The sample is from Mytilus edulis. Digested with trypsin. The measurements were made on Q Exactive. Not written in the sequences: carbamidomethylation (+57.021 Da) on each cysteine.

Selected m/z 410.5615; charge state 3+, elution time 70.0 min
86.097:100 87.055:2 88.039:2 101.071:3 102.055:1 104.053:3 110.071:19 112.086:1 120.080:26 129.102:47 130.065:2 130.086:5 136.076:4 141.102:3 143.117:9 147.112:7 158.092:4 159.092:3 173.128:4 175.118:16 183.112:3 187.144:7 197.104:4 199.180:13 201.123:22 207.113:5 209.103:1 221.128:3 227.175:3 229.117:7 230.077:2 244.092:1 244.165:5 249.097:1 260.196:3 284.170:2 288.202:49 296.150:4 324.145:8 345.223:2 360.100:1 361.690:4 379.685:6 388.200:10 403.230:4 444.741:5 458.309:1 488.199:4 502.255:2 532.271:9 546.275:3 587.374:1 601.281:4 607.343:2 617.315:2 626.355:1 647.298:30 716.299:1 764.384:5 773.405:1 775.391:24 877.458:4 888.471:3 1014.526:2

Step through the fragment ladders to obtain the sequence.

The precursor appears at m/z 410.5615 with charge 3+; its neutral mass is 1228.663 Da.

With water plus a proton (19.018) as the starting point, the y ladder from the C-terminus reads:
y1 175.118: +156.100 = R
y2 288.202: +113.084 = L/I
y3 403.230: +115.028 = D
y4 532.271: +129.041 = E
y5 647.298: +115.027 = D
y6 775.391: +128.093 = K
y7 888.471: +113.080 = L/I
From the last y ion to the intact peptide (MH+): 341.20 = residues not identified by this step

These steps get as far as [gap 341.20]LKDEDLR, leaving the gaps open. Any L could be I.

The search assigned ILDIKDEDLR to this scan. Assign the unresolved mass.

- ILD: calculated 341.195, observed 341.20
Total: 1228.666 Da calculated, 1228.663 Da from the precursor.

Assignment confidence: 99%
Fragment annotation: 86.10 Imm-L/I | 288.20 y(2) | 647.30 y(5) | 775.39 y(6) | 201.12 internal LD-CO | 175.12 y(1) | 199.18 a(2) | 388.20 y(6)²⁺ | 532.27 y(4) | 229.12 internal LD | 379.69 y(6)-NH3²⁺ | 444.74 y(7)²⁺ | 488.20 internal KDED | 158.09 y(1)-NH3 | 403.23 y(3) | 888.47 y(7) | 227.18 b(2) | 88.04 Imm-D | 502.26 y(8)²⁺ | 112.09 Imm-R-NH3 | 102.06 Imm-E | 360.10 internal DED